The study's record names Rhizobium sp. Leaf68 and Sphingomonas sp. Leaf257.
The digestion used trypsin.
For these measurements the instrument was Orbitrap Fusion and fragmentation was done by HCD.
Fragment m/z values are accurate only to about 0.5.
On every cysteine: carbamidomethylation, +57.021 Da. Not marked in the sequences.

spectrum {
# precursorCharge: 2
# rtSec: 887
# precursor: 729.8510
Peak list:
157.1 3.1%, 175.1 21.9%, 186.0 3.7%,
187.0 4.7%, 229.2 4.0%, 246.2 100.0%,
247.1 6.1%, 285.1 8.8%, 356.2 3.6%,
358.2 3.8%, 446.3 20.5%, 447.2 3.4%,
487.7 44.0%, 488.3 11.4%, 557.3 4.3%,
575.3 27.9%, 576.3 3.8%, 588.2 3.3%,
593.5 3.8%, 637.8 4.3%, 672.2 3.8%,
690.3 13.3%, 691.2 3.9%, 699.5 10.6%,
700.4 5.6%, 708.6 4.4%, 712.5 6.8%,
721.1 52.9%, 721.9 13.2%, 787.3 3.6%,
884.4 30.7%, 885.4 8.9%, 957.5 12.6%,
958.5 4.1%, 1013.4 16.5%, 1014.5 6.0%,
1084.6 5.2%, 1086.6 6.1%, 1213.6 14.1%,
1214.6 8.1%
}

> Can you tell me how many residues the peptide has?
Residues: 14.

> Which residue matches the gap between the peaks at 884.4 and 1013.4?
The two peaks differ by 129.0; this matches glutamate (E), residue mass 129.0.

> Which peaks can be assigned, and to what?
246.2 y2 | 721.1 precursor-H2O^2 | 487.7 y9^2 | 884.4 b9 | 575.3 y5 | 175.1 y1 | 446.3 y4 | 1013.4 b10 | 1213.6 b12 | 690.3 y6 | 957.5 y9-NH3 | 885.4 b9 iso1 | 285.1 b3 | 1214.6 b12 iso1 | 1086.6 y10-NH3 | 1014.5 b10 iso1 | 1084.6 b11 | 557.3 y5-H2O | 958.5 y9-NH3 iso1 | 229.2 y2-NH3 | 691.2 y6 iso1 | 576.3 y5 iso1 | 358.2 y3-NH3 | 356.2 b4 | 447.2 y4 iso1 | 588.2 y11^2

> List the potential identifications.
VGQAEGARDEAEAR
Confidence in the match: 99%